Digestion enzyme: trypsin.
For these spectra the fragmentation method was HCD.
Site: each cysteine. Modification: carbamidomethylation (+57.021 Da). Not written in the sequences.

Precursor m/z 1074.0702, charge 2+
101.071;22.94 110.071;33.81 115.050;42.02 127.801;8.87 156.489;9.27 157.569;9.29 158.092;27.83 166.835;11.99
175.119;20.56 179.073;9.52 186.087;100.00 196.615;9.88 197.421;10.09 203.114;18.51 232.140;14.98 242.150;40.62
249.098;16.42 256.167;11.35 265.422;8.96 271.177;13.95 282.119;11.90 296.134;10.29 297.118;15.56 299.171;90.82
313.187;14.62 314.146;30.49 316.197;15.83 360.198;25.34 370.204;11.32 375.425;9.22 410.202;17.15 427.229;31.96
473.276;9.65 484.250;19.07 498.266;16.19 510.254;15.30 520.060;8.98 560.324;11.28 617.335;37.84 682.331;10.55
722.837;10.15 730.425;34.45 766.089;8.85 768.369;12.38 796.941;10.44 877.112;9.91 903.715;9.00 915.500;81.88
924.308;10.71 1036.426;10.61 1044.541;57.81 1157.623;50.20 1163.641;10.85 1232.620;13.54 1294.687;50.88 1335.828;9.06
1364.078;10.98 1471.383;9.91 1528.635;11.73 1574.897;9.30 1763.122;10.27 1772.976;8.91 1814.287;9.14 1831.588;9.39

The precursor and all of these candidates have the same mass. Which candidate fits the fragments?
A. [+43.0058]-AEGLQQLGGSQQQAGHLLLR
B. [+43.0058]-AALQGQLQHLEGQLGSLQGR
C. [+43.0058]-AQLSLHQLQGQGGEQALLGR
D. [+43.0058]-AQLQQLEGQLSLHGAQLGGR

The answer is [+43.0058]-AALQGQLQHLEGQLGSLQGR, option B.

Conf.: almost certain, 99%
Ion assignments:
mz,ion
175.119,y1 +R
232.140,y2 +G
360.198,y3 +Q
473.276,y4 +L
617.335,y6 +GS
730.425,y7 +L
915.500,y9 +GQ
1044.541,y10 +E
1157.623,y11 +L
1294.687,y12 +H
115.050,b1 +[+43.0058]-A
186.087,b2 +A
299.171,b3 +L
427.229,b4 +Q
484.250,b5 +G
410.202,b4-NH3
158.092,a2
271.177,a3
242.150,int LQ
313.187,int ALQ
314.146,int QGQ
101.071,immonium Q
110.071,immonium H